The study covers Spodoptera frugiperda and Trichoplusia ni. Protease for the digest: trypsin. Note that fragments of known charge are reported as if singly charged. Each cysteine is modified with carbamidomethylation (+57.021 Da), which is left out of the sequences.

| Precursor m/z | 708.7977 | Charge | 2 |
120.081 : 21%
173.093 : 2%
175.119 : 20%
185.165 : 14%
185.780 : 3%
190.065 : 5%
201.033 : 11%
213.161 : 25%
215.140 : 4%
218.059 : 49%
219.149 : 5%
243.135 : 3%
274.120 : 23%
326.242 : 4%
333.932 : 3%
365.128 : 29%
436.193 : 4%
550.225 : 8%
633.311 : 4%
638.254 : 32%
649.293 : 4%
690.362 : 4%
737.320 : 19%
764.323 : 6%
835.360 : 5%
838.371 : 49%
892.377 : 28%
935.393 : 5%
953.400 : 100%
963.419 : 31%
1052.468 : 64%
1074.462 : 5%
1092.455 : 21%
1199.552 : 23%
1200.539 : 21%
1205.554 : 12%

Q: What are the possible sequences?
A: GCFVDTVSCTDR
Posterior probability: 99%
Runners-up: nothing close

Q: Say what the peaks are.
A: 175.12 (y1), 638.25 (y5), 737.32 (y6), 838.37 (y7), 953.40 (y8), 1052.47 (y9), 218.06 (b2), 365.13 (b3), 935.39 (y8-H2O), 190.07 (a2), 120.08 (imm. F)

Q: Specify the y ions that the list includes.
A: y1, y5, y6, y7, y8 and y9.

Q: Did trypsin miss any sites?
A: None present.